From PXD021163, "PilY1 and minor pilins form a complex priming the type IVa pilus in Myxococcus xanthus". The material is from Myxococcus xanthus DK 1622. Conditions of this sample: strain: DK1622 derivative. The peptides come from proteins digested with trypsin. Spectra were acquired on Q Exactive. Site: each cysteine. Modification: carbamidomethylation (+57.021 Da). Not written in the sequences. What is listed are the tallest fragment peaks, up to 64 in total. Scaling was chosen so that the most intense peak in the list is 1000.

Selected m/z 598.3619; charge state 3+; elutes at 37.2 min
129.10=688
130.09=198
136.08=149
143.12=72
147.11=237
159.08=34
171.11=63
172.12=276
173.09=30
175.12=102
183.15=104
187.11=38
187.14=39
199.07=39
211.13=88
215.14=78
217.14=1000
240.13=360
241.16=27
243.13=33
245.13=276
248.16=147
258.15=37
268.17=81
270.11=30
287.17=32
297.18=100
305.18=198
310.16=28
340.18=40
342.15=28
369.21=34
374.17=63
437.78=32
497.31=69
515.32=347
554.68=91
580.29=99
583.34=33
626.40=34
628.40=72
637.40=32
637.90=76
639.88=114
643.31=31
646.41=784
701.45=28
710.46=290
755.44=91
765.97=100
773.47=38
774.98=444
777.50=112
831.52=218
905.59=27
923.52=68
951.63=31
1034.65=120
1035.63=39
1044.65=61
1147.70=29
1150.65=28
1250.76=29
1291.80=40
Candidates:
#1 MLEKPSRPLIIPLGTK, probability 0.70
#2 MLEKPSRPLLIPLGTK, probability 0.30
These differ only by I and L, which have the same mass.
Measured neutral mass: 1792.064 Da
Ions assigned (first sequence):
147.11 → y1
248.16 → y2
305.18 → y3
515.32 → y5
628.40 → y6
951.63 → y9
1291.80 → y12
646.41 → y12(2+)
710.46 → y13(2+)
774.98 → y14(2+)
831.52 → y15(2+)
554.68 → y15(3+)
245.13 → b2
374.17 → b3
583.34 → b10(2+)
639.88 → b11(2+)
773.47 → b14(2+)
129.10 → y1-H2O
130.09 → y1-NH3
287.17 → y3-H2O
497.31 → y5-H2O
637.40 → y12-H2O(2+)
701.45 → y13-H2O(2+)
765.97 → y14-H2O(2+)
217.14 → a2
143.12 → internal LG-CO
159.08 → internal GT
171.11 → internal LG
215.14 → internal LE-CO
240.13 → internal EK-H2O
243.13 → internal LE
258.15 → internal EK
268.17 → internal PLG
369.21 → internal PLGT